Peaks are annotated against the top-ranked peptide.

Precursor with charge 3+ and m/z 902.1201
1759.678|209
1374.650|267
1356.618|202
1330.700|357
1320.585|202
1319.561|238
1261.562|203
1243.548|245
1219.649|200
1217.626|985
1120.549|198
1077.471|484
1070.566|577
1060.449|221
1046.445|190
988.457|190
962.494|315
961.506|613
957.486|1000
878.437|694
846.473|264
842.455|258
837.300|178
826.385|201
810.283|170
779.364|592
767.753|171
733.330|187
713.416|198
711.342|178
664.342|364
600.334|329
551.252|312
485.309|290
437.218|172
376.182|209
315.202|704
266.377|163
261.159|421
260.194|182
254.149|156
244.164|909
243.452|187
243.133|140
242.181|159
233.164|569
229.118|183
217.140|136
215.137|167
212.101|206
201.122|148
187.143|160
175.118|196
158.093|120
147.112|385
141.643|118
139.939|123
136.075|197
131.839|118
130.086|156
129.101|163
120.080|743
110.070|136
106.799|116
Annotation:
| m/z | ion |
|---|---|
| 147.112 | y1 |
| 244.164 | y2 |
| 315.202 | y3 |
| 485.309 | y5 |
| 600.334 | y6 |
| 713.416 | y7 |
| 842.455 | y8 |
| 957.486 | y9 |
| 1070.566 | y10 |
| 1217.626 | y11 |
| 1330.700 | y12 |
| 261.159 | b2 |
| 733.330 | b6 |
| 1077.471 | b9 |
| 1261.562 | b11 |
| 1374.650 | b12 |
| 129.101 | y1-H2O |
| 130.086 | y1-NH3 |
| 1060.449 | b9-NH3 |
| 1243.548 | b11-H2O |
| 1356.618 | b12-H2O |
| 233.164 | a2 |
| 201.122 | int. SI |
| 215.137 | int. EI-CO |
| 229.118 | int. ID |
| 243.133 | int. EI |
| 120.080 | immonium F |
Potential peptides:
1. IFEEAE[Methyl]E[Methyl]NSPSIIFIDEIDAVAPK | 25%
2. IFE[Methyl]EAEE[Methyl]NSPSIIFIDEIDAVAPK | 25%
3. IFEE[Methyl]AEE[Methyl]NSPSIIFIDEIDAVAPK | 25%

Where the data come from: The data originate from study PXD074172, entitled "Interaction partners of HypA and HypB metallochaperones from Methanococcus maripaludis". The sample was prepared from Methanococcus maripaludis. Recorded for this sample: material: Strep-Tactin affinity-purified protein complexes. Peptides were produced with trypsin as the protease. The mass spectrometer was Orbitrap Fusion Lumos.